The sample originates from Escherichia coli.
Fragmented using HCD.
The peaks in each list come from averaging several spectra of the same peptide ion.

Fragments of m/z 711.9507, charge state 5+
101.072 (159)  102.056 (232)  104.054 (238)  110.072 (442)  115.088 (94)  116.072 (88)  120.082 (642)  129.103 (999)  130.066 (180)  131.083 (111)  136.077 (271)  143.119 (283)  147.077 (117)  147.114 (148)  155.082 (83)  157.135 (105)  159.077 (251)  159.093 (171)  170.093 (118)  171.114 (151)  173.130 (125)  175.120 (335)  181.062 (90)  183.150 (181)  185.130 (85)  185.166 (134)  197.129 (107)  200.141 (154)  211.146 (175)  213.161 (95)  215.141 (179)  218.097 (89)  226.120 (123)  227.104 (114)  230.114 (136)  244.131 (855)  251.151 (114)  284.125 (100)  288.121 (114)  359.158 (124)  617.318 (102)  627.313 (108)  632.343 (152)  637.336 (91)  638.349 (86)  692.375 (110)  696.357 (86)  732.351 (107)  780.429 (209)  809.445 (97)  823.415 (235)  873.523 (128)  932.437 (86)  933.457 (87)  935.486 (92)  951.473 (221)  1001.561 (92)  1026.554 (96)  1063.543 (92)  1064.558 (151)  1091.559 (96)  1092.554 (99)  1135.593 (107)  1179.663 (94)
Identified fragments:
imm(Q): 101.072
imm(E): 102.056
imm(M): 104.054
a2: 143.119
imm(W): 159.093
b2: 171.114
y1: 175.120
y5: 617.318
b13-H2O(2+): 696.357
y6: 732.351
Possible identities: {"AVNPNIRDDELTAIESNRQQVMESLDQAGWR": 0.60}